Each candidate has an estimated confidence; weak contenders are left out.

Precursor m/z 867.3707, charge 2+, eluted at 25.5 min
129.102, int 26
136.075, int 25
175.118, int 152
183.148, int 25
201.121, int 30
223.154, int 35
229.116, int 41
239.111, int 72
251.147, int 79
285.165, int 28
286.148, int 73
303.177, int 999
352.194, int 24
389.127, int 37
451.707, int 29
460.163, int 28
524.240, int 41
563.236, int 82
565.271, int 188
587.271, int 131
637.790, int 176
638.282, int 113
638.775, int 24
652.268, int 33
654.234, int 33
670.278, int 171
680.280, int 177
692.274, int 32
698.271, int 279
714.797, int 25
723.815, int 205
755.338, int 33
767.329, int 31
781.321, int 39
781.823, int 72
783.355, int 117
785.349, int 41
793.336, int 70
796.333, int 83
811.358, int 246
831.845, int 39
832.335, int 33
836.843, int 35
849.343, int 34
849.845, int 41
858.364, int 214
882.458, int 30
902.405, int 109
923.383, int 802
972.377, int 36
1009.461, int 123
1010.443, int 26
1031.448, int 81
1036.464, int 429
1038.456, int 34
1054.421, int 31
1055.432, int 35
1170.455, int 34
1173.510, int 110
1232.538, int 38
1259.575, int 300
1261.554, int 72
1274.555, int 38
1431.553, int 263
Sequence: ATN[Deamidated]GDTHLGGEDFDQR
Match confidence: almost certain, 99%
Cleavages seen: 10 of 15
Neutral mass: 1732.727 Da
Residues the ladder does not order: G4-D5, G9-D12, F13-D14
Interpreted peaks: 175.118 (y1), 223.154 (int HL-CO), 239.111 (int TH), 251.147 (int HL), 285.165 (y2-H2O), 286.148 (y2-NH3), 303.177 (y2), 352.194 (int THL), 389.127 (int TN[Deamidated]GD), 460.163 (b5), 565.271 (y4), 587.271 (y10(2+)), 637.790 (y11(2+)), 670.278 (a7), 698.271 (b7), 714.797 (y13-H2O(2+)), 723.815 (y13(2+)), 781.321 (y14(2+)), 781.823 (y14(2+) isotope), 783.355 (a8), 793.336 (b8-H2O), 811.358 (b8), 831.845 (y15(2+)), 849.343 (y7-NH3), 858.364 (prec-H2O(2+)), 923.383 (y8), 1036.464 (y9), 1173.510 (y10), 1274.555 (y11), 1431.553 (b14)

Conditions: Source species: Homo sapiens. The sample: strain: K562; treatment: none (nuclear proteome); extract: nuclear extract, FASP digest; method: label-free, SAX fractionation; fraction: SAX pH 3. How were the ions fragmented? By HCD.